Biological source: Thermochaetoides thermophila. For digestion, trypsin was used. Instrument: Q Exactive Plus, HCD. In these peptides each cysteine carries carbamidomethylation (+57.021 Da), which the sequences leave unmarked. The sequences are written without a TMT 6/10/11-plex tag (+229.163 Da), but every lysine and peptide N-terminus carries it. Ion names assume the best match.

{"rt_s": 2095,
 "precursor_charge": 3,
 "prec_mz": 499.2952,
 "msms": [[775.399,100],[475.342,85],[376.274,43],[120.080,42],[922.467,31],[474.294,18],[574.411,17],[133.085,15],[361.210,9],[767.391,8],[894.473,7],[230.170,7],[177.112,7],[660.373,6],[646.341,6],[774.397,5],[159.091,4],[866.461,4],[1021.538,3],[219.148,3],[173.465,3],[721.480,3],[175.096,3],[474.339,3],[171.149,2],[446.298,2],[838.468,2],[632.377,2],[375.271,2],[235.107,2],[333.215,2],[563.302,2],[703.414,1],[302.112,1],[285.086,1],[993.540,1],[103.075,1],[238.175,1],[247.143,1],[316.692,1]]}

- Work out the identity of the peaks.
  775.399 b(4) | 475.342 y(2) | 376.274 y(1) | 120.080 Imm-F | 922.467 b(5) | 474.294 b(2) | 574.411 y(3) | 361.210 b(1) | 894.473 a(5) | 230.170 intact tag | 660.373 b(3) | 159.091 Imm-W | 1021.538 b(6) | 219.148 int FV-CO | 721.480 y(4) | 446.298 a(2) | 632.377 a(3) | 333.215 a(1) | 302.112 int WD | 993.540 a(6) | 238.175 y(2)^2 | 247.143 int FV

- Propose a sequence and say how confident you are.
  MLWDFVVK
Probability correct: 99%

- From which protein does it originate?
  YEATS domain-containing protein (CTHT_0026540, G0S6K5, Chaetomium thermophilum), residues 275 to 282.

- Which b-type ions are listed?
  b1, b2, b3, b4, b5 and b6.

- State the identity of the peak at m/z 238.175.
  m/z 238.175 corresponds to y(2)^2, i.e. the last 2 residues (VK), charge 2+.

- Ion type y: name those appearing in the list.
  y1, y2, y3 and y4.